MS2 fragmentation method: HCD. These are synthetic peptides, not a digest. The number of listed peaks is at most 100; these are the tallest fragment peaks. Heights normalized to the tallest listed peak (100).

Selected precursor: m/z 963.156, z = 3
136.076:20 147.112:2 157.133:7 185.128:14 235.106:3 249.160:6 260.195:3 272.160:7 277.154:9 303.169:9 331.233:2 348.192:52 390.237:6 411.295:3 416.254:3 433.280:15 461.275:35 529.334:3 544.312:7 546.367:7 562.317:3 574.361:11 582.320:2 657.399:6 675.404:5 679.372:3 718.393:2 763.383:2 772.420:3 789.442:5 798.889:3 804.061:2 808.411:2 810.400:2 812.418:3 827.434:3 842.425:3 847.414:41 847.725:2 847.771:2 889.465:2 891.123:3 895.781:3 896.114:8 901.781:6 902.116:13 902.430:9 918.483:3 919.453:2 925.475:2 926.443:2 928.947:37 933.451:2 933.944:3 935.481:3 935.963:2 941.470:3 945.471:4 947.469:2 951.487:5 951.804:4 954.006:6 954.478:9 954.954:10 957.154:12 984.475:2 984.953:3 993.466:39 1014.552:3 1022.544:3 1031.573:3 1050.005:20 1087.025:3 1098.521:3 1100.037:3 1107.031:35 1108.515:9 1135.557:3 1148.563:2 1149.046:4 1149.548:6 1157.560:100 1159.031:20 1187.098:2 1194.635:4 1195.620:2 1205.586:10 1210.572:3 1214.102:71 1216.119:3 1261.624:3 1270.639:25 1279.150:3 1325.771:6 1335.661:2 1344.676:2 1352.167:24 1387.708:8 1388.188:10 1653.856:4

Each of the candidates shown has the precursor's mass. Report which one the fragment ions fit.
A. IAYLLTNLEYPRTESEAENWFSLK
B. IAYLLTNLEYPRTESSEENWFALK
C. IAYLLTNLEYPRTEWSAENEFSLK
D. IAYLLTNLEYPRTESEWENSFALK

Select D (IAYLLTNLEYPRTESEWENSFALK). The b and y ion matches total 23 for A, 24 for B, 22 for C and 27 for D.

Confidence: 0.99
Peaks accounted for: {"147.112": "y1", "260.195": "y2", "331.233": "y3", "679.372": "y6", "808.411": "y7", "1210.572": "y10", "798.889": "y13++", "847.414": "y14++", "928.947": "y15++", "993.466": "y16++", "1050.005": "y17++", "1107.031": "y18++", "1157.560": "y19++", "1214.102": "y20++", "1270.639": "y21++", "1352.167": "y22++", "901.781": "y22+++", "1387.708": "y23++", "185.128": "b2", "348.192": "b3", "461.275": "b4", "574.361": "b5", "675.404": "b6", "789.442": "b7", "1031.573": "b9", "1194.635": "b10", "947.469": "b16++", "1205.586": "b20++", "984.475": "y16-H2O++", "984.953": "y16-NH3++", "1098.521": "y18-NH3++", "1148.563": "y19-H2O++", "1149.046": "y19-NH3++", "1261.624": "y21-H2O++", "657.399": "b6-H2O", "772.420": "b7-NH3", "1014.552": "b9-NH3", "157.133": "a2", "433.280": "a4", "546.367": "a5", "957.154": "parent-H2O+++", "235.106": "int(AY)", "249.160": "int(YL-CO)", "277.154": "int(YL)", "390.237": "int(YLL)", "136.076": "imm Y", "902.116": "y22+++ iso1", "1149.548": "y19-NH3++ iso1"}